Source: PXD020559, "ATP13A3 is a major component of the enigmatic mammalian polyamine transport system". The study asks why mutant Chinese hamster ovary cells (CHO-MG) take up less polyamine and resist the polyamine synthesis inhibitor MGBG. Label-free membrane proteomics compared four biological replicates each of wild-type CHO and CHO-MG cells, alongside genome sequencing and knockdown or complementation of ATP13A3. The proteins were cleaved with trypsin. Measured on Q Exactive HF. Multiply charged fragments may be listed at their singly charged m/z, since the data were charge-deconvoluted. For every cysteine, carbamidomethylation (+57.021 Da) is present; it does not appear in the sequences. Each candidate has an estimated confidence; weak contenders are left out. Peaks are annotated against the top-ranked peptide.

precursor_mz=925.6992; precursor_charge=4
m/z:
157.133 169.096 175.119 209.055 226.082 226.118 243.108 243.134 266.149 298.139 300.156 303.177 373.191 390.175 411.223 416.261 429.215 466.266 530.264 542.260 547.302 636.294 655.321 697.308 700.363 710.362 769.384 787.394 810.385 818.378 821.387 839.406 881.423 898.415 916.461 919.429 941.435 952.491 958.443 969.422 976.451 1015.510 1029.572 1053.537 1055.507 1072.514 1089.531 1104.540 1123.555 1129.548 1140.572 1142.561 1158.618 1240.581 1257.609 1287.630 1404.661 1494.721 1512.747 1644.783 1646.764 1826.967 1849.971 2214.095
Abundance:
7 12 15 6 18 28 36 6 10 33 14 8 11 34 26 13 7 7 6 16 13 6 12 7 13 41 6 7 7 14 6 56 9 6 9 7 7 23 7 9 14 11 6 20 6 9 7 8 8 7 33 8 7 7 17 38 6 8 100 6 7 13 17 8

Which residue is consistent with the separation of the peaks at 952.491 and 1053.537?
Delta = 101.046; match: threonine (T) (residue mass 101.048).

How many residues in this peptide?
Length: 32 residues.

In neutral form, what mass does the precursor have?
With 1.00728 as the proton mass, (m/z − 1.00728) × 4 = 3698.768 Da.

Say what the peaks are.
* 169.096 = int(PA)
* 175.119 = y1
* 226.082 = b2-NH3
* 226.118 = int(QP)
* 243.108 = b2
* 243.134 = int(EL)
* 266.149 = int(PPA)
* 298.139 = int(PAE)
* 303.177 = y2
* 373.191 = int(MIQ)
* 390.175 = b3
* 411.223 = int(PAEL)
* 416.261 = y3
* 429.215 = int(PPAY)
* 542.260 = int(PAELM)
* 547.302 = y4
* 655.321 = b6
* 710.362 = y5
* 818.378 = b7
* 821.387 = y6-H2O
* 839.406 = y6
* 919.429 = b8
* 952.491 = y7
* 958.443 = b9-H2O
* 976.451 = b9
* 1053.537 = y8
* 1072.514 = b10-NH3
* 1089.531 = b10
* 1140.572 = y9
* 1287.630 = y10
* 1512.747 = y12
* 1646.764 = b15

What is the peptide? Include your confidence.
NQFPPAYTGISEVNQPAELMPQFSTIEYMIQR
ID confidence: 0.99